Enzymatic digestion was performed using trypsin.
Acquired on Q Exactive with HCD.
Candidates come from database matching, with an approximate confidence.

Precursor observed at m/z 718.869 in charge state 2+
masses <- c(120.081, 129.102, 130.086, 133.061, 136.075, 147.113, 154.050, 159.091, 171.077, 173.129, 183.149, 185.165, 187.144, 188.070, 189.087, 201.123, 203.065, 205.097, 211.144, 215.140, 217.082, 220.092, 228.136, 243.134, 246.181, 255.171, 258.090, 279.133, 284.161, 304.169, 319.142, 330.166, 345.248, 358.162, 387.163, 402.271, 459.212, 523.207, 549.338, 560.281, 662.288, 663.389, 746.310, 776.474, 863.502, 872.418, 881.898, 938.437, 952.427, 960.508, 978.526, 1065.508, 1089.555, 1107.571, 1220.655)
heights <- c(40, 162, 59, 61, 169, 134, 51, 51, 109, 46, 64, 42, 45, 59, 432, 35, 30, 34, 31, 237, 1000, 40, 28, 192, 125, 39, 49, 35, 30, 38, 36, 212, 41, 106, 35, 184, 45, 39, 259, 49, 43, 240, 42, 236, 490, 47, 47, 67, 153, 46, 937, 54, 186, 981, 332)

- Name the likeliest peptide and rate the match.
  {"SEIEDSLNFGVVK": "confident"}

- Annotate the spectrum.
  [(147.113, "y1"), (246.181, "y2"), (345.248, "y3"), (402.271, "y4"), (549.338, "y5"), (663.389, "y6"), (776.474, "y7"), (863.502, "y8"), (978.526, "y9"), (1107.571, "y10"), (1220.655, "y11"), (217.082, "b2"), (330.166, "b3"), (459.212, "b4"), (129.102, "y1-H2O"), (130.086, "y1-NH3"), (960.508, "y9-H2O"), (1089.555, "y10-H2O"), (189.087, "a2"), (173.129, "SL-CO internal"), (201.123, "SL internal"), (203.065, "DS internal"), (205.097, "FG internal"), (215.140, "EI-CO internal"), (228.136, "LN internal"), (243.134, "EI internal"), (304.169, "FGV internal"), (319.142, "NFG internal"), (358.162, "IED internal"), (120.081, "F immonium")]

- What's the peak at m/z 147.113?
  m/z 147.113 represents y1, namely the last residue (K), charge 1+.